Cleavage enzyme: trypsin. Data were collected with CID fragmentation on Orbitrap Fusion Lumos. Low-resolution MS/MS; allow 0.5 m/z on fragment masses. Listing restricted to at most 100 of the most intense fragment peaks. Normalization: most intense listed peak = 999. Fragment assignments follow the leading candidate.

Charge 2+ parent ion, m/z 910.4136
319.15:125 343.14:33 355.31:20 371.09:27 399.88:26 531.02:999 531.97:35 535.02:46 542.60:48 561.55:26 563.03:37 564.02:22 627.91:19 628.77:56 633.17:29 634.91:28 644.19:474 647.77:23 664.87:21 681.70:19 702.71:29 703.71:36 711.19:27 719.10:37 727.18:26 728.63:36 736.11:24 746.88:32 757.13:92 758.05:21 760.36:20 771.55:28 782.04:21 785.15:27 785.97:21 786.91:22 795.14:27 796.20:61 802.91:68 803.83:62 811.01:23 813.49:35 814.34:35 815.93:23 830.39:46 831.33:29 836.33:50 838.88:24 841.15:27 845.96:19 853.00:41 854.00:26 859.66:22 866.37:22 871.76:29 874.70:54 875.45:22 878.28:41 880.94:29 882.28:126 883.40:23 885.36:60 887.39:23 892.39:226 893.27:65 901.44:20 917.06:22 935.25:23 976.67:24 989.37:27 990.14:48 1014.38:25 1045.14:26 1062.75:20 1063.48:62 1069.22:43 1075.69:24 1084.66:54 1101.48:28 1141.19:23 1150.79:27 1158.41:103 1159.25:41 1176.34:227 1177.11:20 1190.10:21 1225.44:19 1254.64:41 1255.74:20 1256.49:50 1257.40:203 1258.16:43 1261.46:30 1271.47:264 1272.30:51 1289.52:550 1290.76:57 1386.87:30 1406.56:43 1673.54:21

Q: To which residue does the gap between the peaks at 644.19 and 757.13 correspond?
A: Gap: 112.94 | Match: leucine or isoleucine (L/I) | Residue mass: 113.08

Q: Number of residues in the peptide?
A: 15 residues in total.

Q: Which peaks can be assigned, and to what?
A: 319.15: y3 | 531.02: y5 | 531.97: y5 M+1 | 644.19: y6 | 719.10: b5 | 757.13: y7 | 758.05: y7 M+1 | 885.36: y8 | 935.25: b7 | 1014.38: y9 | 1063.48: b8 | 1101.48: y10 | 1158.41: b9-H2O | 1176.34: b9 | 1271.47: b10-H2O | 1289.52: b10

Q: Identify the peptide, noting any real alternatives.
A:
1) TLC[+125.0477]M[+15.9949]ESEQILPDGSR (99%)

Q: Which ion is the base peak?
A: You are looking at y5 at m/z 531.02, which corresponds to the last 5 residues (PDGSR), charge 1+.

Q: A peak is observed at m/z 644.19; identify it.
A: You are looking at y6 at m/z 644.19, which corresponds to the last 6 residues (LPDGSR), charge 1+.